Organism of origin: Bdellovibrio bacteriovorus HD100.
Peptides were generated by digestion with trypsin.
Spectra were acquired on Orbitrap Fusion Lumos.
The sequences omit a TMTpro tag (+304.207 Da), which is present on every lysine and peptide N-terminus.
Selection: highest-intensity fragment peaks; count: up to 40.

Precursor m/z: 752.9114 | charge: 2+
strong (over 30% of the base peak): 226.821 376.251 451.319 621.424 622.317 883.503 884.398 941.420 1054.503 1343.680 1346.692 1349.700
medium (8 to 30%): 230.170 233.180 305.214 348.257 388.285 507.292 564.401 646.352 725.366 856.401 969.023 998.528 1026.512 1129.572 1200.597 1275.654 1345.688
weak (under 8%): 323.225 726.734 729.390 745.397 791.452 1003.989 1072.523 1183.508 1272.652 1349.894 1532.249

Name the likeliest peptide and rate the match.
AMDMMGIK
P(correct): 0.99

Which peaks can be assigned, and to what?
tag ion = 305.214 | a1 = 348.257 | b1 = 376.251 | y1 = 451.319 | b2 = 507.292 | y2 = 564.401 | y3 = 621.424 | b3 = 622.317 | a5 = 856.401 | y5 = 883.503 | b5 = 884.398 | b6 = 941.420 | y6 = 998.528 | a7 = 1026.512 | b7 = 1054.503 | y7 = 1129.572

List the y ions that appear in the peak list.
y1, y2, y3, y5, y6 and y7.

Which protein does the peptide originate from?
Fumarate hydratase class II (fumC, Q6MNE0), residues 117 to 124.